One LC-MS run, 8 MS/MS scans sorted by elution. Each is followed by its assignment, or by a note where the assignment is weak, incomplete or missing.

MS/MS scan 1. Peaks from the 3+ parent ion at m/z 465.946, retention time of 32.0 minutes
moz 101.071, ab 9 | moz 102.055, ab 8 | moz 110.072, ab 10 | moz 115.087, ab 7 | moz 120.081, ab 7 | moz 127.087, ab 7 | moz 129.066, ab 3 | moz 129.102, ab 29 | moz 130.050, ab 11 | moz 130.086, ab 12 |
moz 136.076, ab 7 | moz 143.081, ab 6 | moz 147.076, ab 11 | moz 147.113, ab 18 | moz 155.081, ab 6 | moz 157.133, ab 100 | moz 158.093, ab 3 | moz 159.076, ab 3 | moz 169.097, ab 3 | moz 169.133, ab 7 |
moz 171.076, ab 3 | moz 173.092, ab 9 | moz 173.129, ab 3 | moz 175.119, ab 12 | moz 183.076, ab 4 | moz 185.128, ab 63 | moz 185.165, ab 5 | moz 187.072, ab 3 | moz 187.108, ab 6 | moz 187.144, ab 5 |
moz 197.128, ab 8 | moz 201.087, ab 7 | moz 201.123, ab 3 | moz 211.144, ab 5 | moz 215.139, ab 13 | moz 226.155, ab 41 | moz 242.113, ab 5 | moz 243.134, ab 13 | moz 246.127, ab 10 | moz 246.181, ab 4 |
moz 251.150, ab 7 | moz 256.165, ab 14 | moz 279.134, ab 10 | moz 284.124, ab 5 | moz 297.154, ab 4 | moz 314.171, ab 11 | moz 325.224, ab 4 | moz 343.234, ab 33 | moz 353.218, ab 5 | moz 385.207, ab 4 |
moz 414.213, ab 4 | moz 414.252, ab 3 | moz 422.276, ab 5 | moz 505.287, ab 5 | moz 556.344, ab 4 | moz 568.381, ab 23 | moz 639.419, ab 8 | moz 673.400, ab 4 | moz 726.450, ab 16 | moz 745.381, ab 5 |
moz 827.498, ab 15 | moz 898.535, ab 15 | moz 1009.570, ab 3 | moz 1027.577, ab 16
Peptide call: LAAIEATSAPKPVK
Match confidence: high, 99%
Marked peaks:
* 157.13 = a2
* 185.13 = b2
* 226.16 = int PK
* 343.23 = y3
* 129.10 = y1-H2O
* 568.38 = y5
* 147.11 = y1
* 726.45 = y7
* 1027.58 = y10
* 898.54 = y9
* 827.50 = y8
* 256.17 = b3
* 243.13 = int IE
* 215.14 = int IE-CO
* 130.09 = y1-NH3
* 314.17 = int AIE
* 173.09 = int AT
* 639.42 = y6
* 102.06 = imm(E)
* 197.13 = int PV
* 201.09 = int EA
* 115.09 = int AA-CO
* 169.13 = int PV-CO
* 155.08 = int AT-H2O
* 143.08 = int AA
* 422.28 = int PKPV
* 505.29 = y10-H2O(2+)
* 325.22 = y3-H2O
* 246.18 = y2
* 385.21 = int AAIE
* 183.08 = int EA-H2O
* 169.10 = int AP
* 414.25 = y8(2+)
* 159.08 = int SA
* 1009.57 = y10-H2O

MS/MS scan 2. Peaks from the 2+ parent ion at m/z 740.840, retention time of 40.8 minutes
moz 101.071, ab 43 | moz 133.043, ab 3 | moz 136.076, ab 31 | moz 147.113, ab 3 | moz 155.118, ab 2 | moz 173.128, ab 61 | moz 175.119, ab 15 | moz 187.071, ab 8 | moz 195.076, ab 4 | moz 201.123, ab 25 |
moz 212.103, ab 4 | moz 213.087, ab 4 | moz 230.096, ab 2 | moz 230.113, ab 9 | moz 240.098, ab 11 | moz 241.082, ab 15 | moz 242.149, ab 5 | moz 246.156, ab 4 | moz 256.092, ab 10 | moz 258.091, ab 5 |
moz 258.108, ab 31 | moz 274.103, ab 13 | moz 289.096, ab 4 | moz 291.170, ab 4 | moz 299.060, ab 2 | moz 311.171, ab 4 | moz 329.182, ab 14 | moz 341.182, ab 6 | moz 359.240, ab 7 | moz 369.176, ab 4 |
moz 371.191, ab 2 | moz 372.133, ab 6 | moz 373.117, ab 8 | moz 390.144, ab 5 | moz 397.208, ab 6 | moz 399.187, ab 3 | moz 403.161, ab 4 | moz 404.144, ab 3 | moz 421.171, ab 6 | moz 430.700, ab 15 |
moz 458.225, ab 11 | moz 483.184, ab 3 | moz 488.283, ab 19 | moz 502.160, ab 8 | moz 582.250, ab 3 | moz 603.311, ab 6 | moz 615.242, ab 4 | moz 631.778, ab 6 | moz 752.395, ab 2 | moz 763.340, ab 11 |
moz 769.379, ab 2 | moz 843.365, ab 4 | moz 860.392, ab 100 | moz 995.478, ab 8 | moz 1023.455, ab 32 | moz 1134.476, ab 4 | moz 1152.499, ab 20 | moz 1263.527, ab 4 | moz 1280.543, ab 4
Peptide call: SLQEYPC(cam)DELAR
Match confidence: high, 99%
Marked peaks:
* 860.39 = y7
* 173.13 = a2
* 101.07 = imm(Q)
* 1023.46 = y8
* 136.08 = imm(Y)
* 258.11 = int QE
* 201.12 = b2
* 1152.50 = y9
* 488.28 = y4
* 175.12 = y1
* 430.70 = y7(2+)
* 329.18 = b3
* 240.10 = int QE-H2O
* 458.23 = b4
* 763.34 = y6
* 230.11 = int QE-CO
* 502.16 = int PC(cam)DE
* 373.12 = int PC(cam)D
* 359.24 = y3
* 603.31 = y5
* 421.17 = int QEY
* 631.78 = y10-H2O(2+)
* 242.15 = int LQ
* 258.09 = int PC(cam)
* 246.16 = y2
* 615.24 = int PC(cam)DEL
* 1263.53 = y10-NH3
* 843.37 = y7-NH3
* 403.16 = int QEY-H2O
* 311.17 = b3-H2O
* 133.04 = imm(C(cam))
* 371.19 = int LQE
* 230.10 = int PC(cam)-CO

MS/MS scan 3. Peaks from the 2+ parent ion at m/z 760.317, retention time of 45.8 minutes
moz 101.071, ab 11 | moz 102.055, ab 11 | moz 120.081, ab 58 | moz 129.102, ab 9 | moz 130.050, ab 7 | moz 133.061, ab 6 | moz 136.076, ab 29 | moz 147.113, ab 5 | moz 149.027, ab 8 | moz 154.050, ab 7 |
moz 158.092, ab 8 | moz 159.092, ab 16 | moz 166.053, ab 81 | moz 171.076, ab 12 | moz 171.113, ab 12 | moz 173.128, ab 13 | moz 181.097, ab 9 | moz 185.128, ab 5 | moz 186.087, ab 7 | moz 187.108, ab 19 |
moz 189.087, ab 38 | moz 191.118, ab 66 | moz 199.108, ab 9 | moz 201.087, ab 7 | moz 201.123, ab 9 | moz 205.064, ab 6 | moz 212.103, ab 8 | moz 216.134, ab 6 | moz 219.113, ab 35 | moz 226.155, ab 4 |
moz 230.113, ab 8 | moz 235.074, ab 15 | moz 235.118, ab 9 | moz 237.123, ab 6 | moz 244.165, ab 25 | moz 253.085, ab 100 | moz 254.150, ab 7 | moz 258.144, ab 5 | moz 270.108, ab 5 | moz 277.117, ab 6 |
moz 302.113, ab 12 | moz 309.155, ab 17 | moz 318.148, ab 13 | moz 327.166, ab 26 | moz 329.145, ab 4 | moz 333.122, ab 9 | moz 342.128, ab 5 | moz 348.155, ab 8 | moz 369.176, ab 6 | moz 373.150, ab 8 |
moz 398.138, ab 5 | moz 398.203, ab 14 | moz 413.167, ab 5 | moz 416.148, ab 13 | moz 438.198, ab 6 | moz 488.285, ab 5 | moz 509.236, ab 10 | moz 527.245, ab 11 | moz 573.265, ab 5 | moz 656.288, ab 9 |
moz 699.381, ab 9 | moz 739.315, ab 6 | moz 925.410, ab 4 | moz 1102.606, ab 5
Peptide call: AFEPTQAEETYSM(ox)
Match confidence: medium, 65%
Marked peaks:
* 253.09 = y2
* 166.05 = y1
* 191.12 = a2
* 120.08 = imm(F)
* 189.09 = y2-CH4SO
* 219.11 = b2
* 136.08 = imm(Y)
* 327.17 = int PTQ
* 309.16 = int PTQ-H2O
* 235.07 = y2-H2O
* 398.20 = int PTQA
* 416.15 = y3
* 171.11 = int PT-CO
* 527.25 = int PTQAE
* 101.07 = imm(Q)
* 102.06 = imm(E)
* 199.11 = int PT
* 656.29 = int PTQAEE
* 181.10 = int PT-H2O
* 230.11 = int TQ
* 348.16 = b3
* 212.10 = int TQ-H2O
* 201.09 = int AE
* 277.12 = int FE
* 398.14 = y3-H2O
* 329.15 = int QAE

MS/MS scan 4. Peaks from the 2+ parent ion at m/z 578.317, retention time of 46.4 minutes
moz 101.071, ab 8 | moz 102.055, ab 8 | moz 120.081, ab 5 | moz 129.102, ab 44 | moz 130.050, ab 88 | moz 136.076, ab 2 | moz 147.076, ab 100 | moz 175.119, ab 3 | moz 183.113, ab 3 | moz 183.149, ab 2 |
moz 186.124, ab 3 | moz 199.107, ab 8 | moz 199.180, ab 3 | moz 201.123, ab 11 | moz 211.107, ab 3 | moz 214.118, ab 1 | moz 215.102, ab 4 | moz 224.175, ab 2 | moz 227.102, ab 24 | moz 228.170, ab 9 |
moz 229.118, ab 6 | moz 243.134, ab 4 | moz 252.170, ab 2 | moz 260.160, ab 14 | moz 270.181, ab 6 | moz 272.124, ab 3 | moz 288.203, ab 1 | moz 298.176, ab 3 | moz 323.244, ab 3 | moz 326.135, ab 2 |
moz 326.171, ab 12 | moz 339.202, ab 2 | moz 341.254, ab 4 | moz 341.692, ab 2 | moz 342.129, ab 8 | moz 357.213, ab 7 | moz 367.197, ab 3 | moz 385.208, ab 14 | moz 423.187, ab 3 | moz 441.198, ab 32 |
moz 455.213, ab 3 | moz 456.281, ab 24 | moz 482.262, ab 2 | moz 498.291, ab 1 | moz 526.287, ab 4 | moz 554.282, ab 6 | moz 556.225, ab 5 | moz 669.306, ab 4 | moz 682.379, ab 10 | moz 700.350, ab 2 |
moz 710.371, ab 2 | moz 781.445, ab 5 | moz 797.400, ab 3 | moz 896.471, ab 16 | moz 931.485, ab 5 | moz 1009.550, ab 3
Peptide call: VKLDPEVDLQ
Match confidence: high, 99%
Marked peaks:
* 147.08 = y1
* 130.05 = y1-NH3
* 441.20 = int DPEV
* 227.10 = int PE
* 456.28 = b4
* 896.47 = b8
* 260.16 = y2
* 326.17 = int LDP
* 201.12 = int LD-CO
* 682.38 = b6
* 228.17 = b2
* 342.13 = int DPE
* 101.07 = imm(Q)
* 199.11 = int PE-CO
* 102.06 = imm(E)
* 357.21 = int KLD
* 554.28 = int PEVDL
* 229.12 = int LD
* 781.45 = b7
* 341.25 = b3
* 243.13 = y2-NH3
* 215.10 = int VD
* 1009.55 = b9
* 323.24 = b3-H2O
* 455.21 = int LDPE
* 700.35 = y6
* 341.69 = b6(2+)

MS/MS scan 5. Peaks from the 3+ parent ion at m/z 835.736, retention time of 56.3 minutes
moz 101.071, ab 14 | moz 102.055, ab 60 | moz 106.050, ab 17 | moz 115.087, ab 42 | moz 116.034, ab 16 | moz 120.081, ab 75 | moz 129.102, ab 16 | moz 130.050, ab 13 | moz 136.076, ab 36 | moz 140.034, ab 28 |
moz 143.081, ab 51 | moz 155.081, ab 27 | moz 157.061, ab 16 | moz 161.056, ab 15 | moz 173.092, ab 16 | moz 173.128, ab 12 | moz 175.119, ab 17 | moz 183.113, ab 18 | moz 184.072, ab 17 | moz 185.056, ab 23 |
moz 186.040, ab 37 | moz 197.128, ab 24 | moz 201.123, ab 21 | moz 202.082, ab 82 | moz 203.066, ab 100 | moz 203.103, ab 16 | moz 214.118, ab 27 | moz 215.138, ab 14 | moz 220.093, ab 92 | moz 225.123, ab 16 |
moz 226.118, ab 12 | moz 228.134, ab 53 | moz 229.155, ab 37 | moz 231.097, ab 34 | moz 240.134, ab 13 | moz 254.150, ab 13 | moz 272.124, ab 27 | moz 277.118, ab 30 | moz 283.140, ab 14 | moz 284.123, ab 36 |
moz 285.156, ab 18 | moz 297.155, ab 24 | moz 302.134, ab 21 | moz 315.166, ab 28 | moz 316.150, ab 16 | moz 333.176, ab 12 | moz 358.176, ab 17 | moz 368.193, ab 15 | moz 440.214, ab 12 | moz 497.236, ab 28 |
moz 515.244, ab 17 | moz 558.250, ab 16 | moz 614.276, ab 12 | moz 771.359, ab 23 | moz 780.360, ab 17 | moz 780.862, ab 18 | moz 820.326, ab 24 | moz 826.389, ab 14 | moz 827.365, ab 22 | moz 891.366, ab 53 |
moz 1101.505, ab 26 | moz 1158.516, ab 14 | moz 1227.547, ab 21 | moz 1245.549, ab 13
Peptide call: AAEYM(ox)THAPLGSLNSVGGVATEINS
Match confidence: fairly high, 90%
Marked peaks:
* 203.07 = y2-NH3
* 220.09 = y2
* 202.08 = y2-H2O
* 102.06 = imm(E)
* 228.13 = int LN
* 891.37 = b8
* 143.08 = b2
* 115.09 = a2
* 284.12 = int ATE-H2O
* 136.08 = imm(Y)
* 231.10 = int TE
* 315.17 = y3-H2O
* 272.12 = b3
* 155.08 = int AT-H2O
* 214.12 = int VGG
* 1101.51 = b10
* 820.33 = b7
* 771.36 = b15-H2O(2+)
* 827.37 = b8-CH4SO
* 201.12 = int SL
* 302.13 = int ATE
* 1227.55 = b12-H2O
* 183.11 = int SL-H2O
* 780.86 = b15(2+) 13C
* 285.16 = int GGVA
* 106.05 = y1
* 780.36 = b15(2+)
* 316.15 = y3-NH3
* 203.10 = int TE-CO
* 173.09 = int AT
* 1158.52 = b11
* 1245.55 = b12
* 614.28 = b12-H2O(2+)
* 173.13 = int SL-CO
* 333.18 = y3

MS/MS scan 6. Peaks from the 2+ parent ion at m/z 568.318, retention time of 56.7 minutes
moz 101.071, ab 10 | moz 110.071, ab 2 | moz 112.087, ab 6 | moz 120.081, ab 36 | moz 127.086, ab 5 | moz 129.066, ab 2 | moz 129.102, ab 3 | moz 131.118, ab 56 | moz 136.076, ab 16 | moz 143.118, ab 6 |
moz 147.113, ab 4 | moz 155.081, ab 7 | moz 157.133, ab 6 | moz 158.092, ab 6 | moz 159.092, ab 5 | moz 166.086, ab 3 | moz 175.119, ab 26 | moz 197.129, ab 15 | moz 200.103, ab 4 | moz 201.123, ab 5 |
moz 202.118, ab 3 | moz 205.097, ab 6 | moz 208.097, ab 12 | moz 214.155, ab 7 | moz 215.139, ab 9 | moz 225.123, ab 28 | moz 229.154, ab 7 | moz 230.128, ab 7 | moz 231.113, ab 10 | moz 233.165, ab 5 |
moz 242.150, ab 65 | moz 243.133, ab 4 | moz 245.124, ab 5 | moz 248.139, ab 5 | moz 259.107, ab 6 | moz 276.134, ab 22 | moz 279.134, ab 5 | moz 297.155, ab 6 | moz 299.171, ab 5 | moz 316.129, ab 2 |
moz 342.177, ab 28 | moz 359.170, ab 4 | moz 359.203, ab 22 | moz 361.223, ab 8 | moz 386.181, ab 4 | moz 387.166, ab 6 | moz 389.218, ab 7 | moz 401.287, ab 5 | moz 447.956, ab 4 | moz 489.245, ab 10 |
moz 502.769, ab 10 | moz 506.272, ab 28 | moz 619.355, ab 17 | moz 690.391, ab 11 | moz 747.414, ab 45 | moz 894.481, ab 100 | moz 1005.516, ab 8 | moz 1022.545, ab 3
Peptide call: IQFGAIFPSR
Match confidence: high, 99%
Marked peaks:
* 894.48 = y8
* 242.15 = b2
* 747.41 = y7
* 120.08 = imm(F)
* 506.27 = y4
* 342.18 = y3-NH3
* 225.12 = b2-NH3
* 175.12 = y1
* 359.20 = y3
* 276.13 = int QF
* 619.36 = y5
* 690.39 = y6
* 502.77 = y9-H2O(2+)
* 489.25 = y4-NH3
* 101.07 = imm(Q)
* 361.22 = a3
* 1005.52 = y9-NH3
* 389.22 = b3
* 214.16 = a2
* 205.10 = int FG
* 158.09 = y1-NH3
* 112.09 = imm(R-NH3)
* 245.12 = y2-NH3
* 248.14 = int QF-CO
* 1022.55 = y9
* 129.07 = int GA

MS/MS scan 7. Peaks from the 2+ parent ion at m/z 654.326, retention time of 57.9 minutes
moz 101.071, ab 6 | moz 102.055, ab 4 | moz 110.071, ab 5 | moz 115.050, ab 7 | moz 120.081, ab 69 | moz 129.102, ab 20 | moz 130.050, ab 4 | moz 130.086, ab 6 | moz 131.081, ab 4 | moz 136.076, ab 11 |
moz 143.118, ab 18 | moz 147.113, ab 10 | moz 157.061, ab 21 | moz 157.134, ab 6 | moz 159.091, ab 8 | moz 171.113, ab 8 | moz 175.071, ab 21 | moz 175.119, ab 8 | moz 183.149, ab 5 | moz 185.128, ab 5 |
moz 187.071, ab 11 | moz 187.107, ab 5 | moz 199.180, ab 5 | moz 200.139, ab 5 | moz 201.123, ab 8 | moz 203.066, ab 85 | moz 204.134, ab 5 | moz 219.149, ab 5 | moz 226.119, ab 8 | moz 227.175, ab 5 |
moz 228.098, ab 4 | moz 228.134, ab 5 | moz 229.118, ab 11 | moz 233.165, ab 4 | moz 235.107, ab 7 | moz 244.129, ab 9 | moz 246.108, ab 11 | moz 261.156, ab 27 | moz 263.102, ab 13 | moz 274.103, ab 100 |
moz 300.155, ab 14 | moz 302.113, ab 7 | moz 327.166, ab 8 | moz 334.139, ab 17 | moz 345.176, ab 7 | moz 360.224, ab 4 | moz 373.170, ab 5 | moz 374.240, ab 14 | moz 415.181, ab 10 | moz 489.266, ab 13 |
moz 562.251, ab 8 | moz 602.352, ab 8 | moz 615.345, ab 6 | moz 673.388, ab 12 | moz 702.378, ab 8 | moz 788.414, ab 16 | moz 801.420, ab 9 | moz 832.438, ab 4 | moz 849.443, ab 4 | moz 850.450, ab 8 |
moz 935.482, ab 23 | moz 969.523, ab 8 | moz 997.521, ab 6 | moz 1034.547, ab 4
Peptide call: SDAVFDALDLNK
Match confidence: high, 99%
Marked peaks:
* 274.10 = b3
* 203.07 = b2
* 120.08 = imm(F)
* 261.16 = y2
* 935.48 = y8
* 175.07 = a2
* 129.10 = y1-H2O
* 143.12 = int AV-CO
* 334.14 = int FDA
* 788.41 = y7
* 374.24 = y3
* 300.16 = int DAL
* 489.27 = y4
* 263.10 = int FD
* 673.39 = y6
* 246.11 = a3
* 187.07 = int DA
* 229.12 = int LD
* 415.18 = int DALD
* 147.11 = y1
* 244.13 = y2-NH3
* 171.11 = int AV
* 602.35 = y5
* 201.12 = int LD-CO
* 235.11 = int FD-CO
* 345.18 = a4
* 157.13 = int AL-CO
* 130.09 = y1-NH3
* 228.13 = int LN
* 200.14 = int LN-CO
* 185.13 = int AL
* 373.17 = b4
* 1034.55 = y9

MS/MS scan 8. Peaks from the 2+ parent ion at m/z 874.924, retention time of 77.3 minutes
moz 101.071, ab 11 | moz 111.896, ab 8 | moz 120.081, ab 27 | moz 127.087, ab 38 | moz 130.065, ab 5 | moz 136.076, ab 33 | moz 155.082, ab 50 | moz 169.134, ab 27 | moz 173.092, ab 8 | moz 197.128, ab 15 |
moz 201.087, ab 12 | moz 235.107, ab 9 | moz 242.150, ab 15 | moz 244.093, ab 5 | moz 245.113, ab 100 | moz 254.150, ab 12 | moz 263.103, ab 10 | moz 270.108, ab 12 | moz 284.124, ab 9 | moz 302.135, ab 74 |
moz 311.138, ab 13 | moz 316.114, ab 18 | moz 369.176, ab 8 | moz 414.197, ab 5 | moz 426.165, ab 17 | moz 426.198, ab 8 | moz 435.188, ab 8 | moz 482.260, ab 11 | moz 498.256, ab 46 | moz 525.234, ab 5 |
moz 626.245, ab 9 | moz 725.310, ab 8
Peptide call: AEDFYVLQIGDPVGPE
Match confidence: fairly high, 90%
Marked peaks:
* 245.11 = y2
* 302.14 = y3
* 155.08 = int GP
* 498.26 = y5
* 127.09 = int GP-CO
* 136.08 = imm(Y)
* 120.08 = imm(F)
* 169.13 = int PV-CO
* 316.11 = b3
* 426.17 = int DFY
* 242.15 = int LQ
* 197.13 = int PV
* 311.14 = int FY
* 254.15 = int PVG
* 270.11 = int GDP
* 201.09 = b2
* 101.07 = imm(Q)
* 263.10 = int DF
* 626.25 = b5
* 284.12 = y3-H2O
* 235.11 = int DF-CO
* 725.31 = b6
* 369.18 = int GDPV
* 173.09 = a2
* 414.20 = int QIGD
* 525.23 = int DFYV

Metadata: Organism(s): Synechococcus elongatus PCC 7942 = FACHB-805. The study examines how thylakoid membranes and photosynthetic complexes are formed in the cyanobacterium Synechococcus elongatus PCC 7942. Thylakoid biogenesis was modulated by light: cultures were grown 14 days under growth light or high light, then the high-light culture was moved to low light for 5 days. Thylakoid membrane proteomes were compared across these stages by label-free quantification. enzyme=trypsin. For these measurements the instrument was Q Exactive.